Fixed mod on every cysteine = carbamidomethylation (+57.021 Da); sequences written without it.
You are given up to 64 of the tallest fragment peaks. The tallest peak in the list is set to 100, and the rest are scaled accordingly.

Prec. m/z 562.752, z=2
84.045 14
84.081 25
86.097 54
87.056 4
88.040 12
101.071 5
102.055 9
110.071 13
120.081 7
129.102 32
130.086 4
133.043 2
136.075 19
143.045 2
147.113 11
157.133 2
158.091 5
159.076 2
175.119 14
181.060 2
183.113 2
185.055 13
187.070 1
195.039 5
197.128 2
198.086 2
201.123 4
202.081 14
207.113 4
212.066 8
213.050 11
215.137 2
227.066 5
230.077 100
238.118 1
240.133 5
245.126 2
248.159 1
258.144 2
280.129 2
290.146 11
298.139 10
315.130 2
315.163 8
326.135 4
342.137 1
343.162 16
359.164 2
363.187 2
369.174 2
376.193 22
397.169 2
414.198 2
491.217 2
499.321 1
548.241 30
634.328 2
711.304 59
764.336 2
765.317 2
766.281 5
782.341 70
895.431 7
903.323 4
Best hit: DNIAYGDNSR (99%)
Intensity explained: 68%
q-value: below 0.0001
Neutral mass: 1123.489 Da
Residues the ladder does not order: D1-N2, N8-S9
Fragment assignments: 175.12 [y1], 376.19 [y3], 491.22 [y4], 548.24 [y5], 711.30 [y6], 782.34 [y7], 895.43 [y8], 230.08 [b2], 343.16 [b3], 414.20 [b4], 158.09 [y1-NH3], 245.13 [y2-NH3], 359.16 [y3-NH3], 764.34 [y7-H2O], 765.32 [y7-NH3], 212.07 [b2-H2O], 213.05 [b2-NH3], 326.14 [b3-NH3], 397.17 [b4-NH3], 88.04 [a1], 202.08 [a2], 315.16 [a3], 86.10 [L/I immonium], 87.06 [N immonium], 136.08 [Y immonium]

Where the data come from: Biological source: Mytilus edulis. Sample conditions: material: digestive gland mitochondria; extract: phosphoprotein enrichment; treatment: hypoxia-reoxygenation (10 min anoxia, 15 min reoxygenation). For digestion, trypsin was used. Acquisition was done on Q Exactive.